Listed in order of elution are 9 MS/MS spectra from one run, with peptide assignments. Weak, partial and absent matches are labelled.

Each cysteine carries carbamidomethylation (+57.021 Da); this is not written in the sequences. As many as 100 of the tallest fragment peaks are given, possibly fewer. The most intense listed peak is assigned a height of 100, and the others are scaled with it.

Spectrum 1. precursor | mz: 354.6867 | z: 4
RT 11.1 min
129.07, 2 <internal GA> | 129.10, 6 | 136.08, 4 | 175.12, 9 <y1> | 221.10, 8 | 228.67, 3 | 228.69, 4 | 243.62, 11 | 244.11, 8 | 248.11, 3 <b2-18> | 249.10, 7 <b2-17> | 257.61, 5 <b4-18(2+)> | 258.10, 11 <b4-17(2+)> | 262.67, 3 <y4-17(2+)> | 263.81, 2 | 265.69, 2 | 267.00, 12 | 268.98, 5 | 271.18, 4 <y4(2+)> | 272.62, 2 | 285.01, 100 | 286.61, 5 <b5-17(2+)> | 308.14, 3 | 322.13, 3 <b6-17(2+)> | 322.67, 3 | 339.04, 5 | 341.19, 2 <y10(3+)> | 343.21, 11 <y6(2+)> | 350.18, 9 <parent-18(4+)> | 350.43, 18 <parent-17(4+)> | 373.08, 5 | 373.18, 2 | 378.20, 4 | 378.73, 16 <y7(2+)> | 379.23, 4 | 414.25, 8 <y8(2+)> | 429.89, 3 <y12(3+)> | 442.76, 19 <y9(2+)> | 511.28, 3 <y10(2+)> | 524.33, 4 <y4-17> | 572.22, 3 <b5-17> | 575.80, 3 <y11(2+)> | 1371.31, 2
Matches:
1. QHEHGAAGSPLRR, 99%
PTMs: none

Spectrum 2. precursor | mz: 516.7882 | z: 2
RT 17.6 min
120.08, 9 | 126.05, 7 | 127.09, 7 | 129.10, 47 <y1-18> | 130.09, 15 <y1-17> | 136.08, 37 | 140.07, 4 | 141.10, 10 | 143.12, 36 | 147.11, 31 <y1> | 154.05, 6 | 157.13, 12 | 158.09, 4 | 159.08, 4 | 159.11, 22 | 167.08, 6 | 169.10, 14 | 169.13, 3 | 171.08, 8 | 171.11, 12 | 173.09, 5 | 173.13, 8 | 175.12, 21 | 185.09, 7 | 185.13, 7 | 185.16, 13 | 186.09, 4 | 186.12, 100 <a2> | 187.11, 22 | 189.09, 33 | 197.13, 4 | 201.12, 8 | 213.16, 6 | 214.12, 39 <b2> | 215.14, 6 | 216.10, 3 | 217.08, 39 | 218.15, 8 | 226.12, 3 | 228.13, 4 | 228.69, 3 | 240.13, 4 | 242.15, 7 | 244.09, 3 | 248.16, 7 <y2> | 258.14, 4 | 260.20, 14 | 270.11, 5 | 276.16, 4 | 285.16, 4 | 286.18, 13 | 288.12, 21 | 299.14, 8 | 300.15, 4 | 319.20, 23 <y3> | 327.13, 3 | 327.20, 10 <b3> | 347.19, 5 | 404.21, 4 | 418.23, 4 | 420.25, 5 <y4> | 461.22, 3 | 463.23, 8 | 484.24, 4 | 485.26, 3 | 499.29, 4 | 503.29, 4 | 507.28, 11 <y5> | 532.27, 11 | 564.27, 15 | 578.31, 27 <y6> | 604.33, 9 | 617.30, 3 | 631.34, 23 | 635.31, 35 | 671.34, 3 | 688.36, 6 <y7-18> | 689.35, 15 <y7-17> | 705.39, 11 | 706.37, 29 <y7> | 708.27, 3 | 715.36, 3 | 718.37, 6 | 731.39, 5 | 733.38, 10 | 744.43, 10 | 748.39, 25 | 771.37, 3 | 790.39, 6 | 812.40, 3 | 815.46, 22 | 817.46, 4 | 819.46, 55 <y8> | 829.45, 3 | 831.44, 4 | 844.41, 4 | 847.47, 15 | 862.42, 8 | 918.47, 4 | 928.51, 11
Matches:
1. NVLQASTATK, 99%
PTMs: none

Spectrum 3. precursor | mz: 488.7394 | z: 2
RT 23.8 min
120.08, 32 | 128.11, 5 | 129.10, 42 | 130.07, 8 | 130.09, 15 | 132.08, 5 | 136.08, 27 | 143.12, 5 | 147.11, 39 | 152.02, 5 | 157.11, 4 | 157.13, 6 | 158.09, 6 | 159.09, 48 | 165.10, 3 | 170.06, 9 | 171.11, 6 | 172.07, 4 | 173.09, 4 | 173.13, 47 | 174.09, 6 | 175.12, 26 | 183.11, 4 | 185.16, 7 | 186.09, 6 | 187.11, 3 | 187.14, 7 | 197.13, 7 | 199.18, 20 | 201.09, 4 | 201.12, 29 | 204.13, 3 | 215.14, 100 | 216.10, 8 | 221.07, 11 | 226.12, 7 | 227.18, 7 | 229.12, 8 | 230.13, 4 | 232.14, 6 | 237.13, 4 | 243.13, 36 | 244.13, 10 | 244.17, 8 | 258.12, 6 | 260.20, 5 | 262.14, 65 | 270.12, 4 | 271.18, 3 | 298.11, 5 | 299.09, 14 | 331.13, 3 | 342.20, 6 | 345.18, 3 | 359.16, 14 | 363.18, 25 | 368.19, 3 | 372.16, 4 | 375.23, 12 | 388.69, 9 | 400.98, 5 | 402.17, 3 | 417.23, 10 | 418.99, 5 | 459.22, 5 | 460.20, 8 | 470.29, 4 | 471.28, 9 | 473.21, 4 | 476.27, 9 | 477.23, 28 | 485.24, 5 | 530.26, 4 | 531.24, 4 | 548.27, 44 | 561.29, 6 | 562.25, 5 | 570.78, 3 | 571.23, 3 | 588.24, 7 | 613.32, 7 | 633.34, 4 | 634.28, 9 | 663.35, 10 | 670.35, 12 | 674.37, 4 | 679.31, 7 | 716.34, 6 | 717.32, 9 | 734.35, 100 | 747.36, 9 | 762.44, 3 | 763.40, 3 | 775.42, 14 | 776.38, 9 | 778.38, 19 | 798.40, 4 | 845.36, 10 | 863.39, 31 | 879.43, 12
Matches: no reliable match

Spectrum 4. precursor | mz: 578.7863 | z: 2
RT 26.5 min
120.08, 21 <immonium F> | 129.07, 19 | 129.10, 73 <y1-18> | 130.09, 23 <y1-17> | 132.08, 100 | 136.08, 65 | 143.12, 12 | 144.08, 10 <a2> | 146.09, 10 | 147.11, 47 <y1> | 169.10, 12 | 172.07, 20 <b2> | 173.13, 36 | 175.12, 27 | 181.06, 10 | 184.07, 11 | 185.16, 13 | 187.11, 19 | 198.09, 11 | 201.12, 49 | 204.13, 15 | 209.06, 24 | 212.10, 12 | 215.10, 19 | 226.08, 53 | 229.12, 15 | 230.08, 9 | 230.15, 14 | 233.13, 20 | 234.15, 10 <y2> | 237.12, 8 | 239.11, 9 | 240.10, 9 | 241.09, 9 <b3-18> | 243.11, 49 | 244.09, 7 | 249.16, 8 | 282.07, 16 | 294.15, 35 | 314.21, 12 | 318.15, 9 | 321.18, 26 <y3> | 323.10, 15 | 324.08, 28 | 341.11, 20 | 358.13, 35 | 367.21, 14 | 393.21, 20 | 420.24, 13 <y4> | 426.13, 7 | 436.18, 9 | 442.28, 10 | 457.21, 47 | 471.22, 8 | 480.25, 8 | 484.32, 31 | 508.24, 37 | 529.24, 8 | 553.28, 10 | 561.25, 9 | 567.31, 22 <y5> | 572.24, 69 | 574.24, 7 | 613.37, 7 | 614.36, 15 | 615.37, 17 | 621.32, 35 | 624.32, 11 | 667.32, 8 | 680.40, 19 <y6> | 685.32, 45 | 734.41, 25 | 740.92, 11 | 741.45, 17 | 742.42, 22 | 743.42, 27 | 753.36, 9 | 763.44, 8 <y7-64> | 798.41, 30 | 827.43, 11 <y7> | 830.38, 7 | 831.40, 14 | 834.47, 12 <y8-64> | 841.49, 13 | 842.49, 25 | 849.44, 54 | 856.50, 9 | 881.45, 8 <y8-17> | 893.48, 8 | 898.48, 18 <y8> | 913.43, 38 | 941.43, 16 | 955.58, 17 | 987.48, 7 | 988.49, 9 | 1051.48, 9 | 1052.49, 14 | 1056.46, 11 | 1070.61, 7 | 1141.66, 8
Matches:
1. NGSAM[Oxidation]LFVSSK, 90%
PTMs: oxidation on M5

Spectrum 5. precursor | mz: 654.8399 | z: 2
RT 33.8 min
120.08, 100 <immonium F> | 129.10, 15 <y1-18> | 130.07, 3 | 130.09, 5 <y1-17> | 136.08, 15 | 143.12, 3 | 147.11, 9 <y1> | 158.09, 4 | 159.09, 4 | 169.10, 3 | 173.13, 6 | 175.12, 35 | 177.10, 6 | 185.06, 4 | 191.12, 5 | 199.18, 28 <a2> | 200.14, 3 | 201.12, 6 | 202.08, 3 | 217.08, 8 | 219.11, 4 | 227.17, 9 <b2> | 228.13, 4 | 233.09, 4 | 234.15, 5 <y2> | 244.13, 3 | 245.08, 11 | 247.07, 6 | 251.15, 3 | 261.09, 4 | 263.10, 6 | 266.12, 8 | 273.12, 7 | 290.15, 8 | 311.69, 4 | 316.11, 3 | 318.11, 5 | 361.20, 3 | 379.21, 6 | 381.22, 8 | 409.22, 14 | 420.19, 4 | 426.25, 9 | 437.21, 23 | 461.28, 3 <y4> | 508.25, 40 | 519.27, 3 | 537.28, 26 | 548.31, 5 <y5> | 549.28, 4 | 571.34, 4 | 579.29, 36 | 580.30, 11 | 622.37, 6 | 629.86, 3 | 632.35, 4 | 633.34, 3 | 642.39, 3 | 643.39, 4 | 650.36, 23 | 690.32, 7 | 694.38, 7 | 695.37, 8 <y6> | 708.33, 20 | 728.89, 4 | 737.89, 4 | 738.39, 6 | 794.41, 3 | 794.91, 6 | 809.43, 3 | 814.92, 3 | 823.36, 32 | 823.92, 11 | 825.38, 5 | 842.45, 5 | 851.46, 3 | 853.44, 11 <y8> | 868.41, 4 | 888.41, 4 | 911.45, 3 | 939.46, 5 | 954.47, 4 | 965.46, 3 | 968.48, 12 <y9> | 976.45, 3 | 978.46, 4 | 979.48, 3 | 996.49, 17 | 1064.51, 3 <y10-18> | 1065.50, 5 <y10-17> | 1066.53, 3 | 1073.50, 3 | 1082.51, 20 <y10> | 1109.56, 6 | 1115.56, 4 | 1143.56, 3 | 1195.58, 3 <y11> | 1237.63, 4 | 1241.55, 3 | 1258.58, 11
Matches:
1. LLNDGTFSNLSK, 99%
PTMs: none

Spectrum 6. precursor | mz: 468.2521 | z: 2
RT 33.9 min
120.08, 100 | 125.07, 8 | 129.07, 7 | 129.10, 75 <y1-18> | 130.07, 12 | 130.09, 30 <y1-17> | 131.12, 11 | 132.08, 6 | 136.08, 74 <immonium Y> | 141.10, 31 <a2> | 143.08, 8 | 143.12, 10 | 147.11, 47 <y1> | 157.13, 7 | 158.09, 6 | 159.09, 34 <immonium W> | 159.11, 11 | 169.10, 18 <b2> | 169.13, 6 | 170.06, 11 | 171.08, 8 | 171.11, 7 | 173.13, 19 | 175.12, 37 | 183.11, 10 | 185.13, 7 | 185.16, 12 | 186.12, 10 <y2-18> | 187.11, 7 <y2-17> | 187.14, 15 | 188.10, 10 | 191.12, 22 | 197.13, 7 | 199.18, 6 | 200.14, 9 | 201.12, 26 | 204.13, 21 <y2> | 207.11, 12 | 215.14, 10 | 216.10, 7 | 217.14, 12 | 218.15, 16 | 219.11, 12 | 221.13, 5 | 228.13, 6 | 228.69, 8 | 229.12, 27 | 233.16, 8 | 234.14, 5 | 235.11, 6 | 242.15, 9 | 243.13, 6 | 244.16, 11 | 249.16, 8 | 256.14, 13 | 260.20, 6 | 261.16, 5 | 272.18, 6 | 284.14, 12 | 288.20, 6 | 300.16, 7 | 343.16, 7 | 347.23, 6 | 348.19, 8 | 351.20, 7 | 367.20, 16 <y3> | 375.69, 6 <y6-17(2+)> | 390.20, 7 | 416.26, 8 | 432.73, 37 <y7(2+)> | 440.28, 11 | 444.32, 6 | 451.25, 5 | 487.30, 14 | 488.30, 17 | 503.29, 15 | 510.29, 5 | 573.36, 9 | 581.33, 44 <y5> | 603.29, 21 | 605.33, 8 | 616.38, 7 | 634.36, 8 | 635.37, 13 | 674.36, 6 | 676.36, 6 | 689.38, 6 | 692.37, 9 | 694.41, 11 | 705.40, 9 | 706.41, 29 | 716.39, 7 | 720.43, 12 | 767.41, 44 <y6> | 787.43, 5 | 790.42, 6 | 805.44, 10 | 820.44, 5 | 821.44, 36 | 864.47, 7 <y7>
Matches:
1. APWLTYGK, 85%
PTMs: none

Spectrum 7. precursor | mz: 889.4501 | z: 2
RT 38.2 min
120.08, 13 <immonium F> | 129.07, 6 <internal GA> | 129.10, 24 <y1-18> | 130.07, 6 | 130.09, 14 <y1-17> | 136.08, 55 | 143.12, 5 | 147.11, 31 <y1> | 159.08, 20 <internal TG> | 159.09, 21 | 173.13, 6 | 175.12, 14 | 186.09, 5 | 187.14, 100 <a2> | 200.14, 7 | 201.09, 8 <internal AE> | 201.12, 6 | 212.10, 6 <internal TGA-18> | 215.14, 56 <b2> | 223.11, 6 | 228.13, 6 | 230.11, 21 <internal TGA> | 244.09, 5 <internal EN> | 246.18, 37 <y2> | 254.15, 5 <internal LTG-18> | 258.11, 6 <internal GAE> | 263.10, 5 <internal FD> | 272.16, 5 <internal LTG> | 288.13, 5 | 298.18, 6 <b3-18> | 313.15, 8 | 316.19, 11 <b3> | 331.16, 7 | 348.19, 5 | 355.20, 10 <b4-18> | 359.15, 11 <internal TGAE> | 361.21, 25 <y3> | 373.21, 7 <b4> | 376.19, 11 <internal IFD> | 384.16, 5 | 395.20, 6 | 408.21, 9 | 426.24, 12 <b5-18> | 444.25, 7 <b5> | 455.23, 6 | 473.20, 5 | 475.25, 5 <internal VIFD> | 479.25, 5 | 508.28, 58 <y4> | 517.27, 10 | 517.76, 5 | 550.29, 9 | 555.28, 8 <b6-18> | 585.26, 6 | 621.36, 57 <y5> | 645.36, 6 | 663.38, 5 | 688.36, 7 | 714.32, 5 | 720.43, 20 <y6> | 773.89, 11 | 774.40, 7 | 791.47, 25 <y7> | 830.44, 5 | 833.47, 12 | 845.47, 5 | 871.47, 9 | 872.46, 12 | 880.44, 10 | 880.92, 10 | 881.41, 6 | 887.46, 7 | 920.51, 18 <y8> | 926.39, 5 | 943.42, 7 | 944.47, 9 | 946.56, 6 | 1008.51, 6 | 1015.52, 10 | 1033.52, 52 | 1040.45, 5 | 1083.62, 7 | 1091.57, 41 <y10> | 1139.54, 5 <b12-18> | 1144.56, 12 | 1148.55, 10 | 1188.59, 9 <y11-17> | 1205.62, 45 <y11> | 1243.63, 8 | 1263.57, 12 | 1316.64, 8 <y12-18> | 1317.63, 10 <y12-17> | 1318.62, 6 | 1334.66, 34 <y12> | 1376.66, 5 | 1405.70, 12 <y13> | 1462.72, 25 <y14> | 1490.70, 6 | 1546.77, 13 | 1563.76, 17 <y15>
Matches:
1. TLTGAENGNEAVIFDVK, 99%
PTMs: none

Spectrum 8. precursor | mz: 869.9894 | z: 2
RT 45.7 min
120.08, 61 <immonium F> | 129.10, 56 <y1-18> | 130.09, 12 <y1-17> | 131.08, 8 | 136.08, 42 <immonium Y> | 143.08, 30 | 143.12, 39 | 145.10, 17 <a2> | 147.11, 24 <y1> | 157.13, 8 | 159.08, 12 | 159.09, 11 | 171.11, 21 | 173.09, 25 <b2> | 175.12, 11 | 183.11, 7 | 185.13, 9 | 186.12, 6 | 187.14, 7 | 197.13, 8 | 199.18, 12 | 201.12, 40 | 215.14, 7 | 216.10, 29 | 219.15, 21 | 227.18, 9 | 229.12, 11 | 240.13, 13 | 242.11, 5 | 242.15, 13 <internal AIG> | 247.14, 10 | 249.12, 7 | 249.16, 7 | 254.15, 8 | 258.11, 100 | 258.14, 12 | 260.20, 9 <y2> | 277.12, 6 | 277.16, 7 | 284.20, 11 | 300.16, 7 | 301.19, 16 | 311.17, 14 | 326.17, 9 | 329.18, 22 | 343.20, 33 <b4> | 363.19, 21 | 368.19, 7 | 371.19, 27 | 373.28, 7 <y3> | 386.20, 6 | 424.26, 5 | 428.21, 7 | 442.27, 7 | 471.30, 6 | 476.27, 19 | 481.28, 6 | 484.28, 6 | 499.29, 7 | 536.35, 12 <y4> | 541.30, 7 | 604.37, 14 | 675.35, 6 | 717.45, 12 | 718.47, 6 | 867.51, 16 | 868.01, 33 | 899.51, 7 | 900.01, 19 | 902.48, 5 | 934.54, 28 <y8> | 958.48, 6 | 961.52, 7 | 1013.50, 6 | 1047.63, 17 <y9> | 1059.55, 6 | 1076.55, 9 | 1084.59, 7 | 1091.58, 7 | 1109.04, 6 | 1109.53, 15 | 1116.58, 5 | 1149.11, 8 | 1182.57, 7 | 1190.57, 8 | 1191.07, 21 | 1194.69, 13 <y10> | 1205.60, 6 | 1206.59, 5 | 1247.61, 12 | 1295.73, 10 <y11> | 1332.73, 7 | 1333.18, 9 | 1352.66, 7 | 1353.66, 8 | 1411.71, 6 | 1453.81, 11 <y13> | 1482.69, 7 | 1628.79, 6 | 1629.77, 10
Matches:
1. TAIGTTFLGNNIYLLK, 99%
PTMs: none

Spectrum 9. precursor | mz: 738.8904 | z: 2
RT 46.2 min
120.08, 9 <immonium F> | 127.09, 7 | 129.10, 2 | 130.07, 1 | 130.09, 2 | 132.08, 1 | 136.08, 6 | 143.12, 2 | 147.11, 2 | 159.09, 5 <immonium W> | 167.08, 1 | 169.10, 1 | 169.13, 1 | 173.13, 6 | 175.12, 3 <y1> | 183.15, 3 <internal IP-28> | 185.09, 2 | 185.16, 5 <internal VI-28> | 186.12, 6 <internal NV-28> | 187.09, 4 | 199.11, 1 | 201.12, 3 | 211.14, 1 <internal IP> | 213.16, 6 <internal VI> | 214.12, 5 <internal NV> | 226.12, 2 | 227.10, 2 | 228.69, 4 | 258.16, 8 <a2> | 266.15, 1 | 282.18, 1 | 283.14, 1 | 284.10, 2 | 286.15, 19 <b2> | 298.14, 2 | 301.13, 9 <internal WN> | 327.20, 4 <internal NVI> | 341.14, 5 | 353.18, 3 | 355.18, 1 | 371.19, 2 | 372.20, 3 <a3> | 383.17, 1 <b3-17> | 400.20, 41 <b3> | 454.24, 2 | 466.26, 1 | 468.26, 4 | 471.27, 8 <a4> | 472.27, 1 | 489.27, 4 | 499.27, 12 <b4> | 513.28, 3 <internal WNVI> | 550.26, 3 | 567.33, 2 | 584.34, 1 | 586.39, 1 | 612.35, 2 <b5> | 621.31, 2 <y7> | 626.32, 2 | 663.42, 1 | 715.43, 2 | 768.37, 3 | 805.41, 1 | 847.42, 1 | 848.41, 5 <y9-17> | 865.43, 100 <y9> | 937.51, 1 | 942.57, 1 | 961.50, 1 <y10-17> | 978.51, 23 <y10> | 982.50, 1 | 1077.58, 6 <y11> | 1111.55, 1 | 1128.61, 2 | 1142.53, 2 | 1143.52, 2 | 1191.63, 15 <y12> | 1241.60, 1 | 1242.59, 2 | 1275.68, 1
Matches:
1. VWNVIPFAGGGFGR, 99%
PTMs: none

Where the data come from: Digested with trypsin. The peptide ions were fragmented by HCD; the mass spectrometer was Q Exactive HF.